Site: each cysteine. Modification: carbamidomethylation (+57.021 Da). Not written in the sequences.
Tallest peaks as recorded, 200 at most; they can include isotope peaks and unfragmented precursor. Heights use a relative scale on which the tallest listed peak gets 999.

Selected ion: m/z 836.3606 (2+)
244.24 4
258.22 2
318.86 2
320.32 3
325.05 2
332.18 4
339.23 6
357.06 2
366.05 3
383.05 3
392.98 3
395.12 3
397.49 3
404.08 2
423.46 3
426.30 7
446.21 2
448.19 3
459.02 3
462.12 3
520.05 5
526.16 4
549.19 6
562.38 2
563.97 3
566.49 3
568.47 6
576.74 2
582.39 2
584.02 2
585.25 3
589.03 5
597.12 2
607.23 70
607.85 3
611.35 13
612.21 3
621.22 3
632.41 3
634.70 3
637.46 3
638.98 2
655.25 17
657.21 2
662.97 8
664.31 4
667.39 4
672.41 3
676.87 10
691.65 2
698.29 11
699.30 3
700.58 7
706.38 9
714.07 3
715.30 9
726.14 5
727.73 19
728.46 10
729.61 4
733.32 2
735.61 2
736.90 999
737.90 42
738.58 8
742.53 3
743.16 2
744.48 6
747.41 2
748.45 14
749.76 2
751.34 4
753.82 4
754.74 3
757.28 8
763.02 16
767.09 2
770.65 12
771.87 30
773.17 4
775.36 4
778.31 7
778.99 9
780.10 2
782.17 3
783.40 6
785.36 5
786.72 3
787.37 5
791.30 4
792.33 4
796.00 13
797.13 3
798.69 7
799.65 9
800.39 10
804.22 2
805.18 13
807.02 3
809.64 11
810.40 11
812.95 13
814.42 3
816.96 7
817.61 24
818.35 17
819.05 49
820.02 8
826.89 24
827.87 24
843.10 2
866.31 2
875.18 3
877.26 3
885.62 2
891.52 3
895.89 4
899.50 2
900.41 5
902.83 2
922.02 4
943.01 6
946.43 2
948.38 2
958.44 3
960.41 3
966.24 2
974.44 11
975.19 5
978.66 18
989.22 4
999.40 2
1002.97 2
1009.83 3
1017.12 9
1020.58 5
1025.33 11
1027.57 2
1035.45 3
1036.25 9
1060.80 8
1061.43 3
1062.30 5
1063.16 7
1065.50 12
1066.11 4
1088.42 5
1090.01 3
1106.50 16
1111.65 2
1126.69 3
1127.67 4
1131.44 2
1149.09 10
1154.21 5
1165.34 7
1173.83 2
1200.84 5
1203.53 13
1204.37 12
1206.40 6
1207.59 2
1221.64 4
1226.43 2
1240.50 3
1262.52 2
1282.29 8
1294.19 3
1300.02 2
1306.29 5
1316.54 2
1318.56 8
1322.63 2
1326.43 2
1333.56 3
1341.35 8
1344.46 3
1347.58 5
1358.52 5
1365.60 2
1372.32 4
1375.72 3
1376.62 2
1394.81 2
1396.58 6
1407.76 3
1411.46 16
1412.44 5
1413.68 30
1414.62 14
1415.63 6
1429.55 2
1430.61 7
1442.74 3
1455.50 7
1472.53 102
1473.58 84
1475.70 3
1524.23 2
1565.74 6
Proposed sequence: AQPGDQDYVSYEGDK, probable
PTMs: none
Theoretical neutral mass: 1670.7060 Da
Precursor mass error: +0.4 ppm
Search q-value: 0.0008
From protein: Uncharacterized protein (KP509_17G033800, A0A8T2STE4)
Precursor neutral mass: 1670.707 Da
Residues the ladder does not order: A1-Q2, P3-K15
Peak annotations: 736.90 [y13^2] | 1472.53 [y13] | 1473.58 [y13 M+1]

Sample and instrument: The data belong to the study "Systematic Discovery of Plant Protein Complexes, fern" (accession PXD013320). The specimen is from Ceratopteris richardii. Experimental condition: run type: fraction series; material: frond extract; extract: native extract, size exclusion chromatography. Proteolysis was carried out with trypsin. Tandem mass spectra were obtained on Orbitrap Fusion. Fragment masses are of low resolution, good to about 0.5 m/z.